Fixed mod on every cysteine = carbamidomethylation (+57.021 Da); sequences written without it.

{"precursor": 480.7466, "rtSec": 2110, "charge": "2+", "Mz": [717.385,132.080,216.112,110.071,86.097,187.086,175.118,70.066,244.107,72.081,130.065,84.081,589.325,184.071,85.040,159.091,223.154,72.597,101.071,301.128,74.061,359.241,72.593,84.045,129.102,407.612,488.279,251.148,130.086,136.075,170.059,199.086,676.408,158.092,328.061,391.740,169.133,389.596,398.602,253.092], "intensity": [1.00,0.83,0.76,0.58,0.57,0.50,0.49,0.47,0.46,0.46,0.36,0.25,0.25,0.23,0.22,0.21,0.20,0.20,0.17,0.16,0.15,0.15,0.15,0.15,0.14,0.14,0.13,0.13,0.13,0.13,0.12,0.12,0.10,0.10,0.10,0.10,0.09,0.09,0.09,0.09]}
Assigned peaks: 74.061 T immonium, 84.045 E-H2O immonium, 86.097 L/I immonium, 158.092 y1-NH3, 159.091 W immonium, 175.118 y1, 216.112 a2, 244.107 b2, 301.128 b3, 359.241 y3, 488.279 y4, 589.325 y5, 717.385 y7
Leading candidate: GWGATEAIR [high, 99%]
Mods: none
Theoretical neutral mass: 959.4825 Da
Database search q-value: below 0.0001
Source protein: Putative NiFe hydrogenase large subunit (NITMOv2_1640, A0A088NAA0)
Organism: Nitrospira moscoviensis
Neutral mass: 959.479 Da

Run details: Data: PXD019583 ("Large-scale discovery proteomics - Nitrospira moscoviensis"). Source species: Nitrospira moscoviensis. Recorded for this sample: run type: fraction series; strain: M-1; genome: NZ_CP011801.1; material: cells; medium: NOB mineral salts medium with nitrite; setting: membrane bioreactor, steady state; extract: soluble protein fraction, high pH reversed-phase fractionated; fraction: high pH fraction 8. Protein cleavage by trypsin. The spectra were recorded on Q Exactive.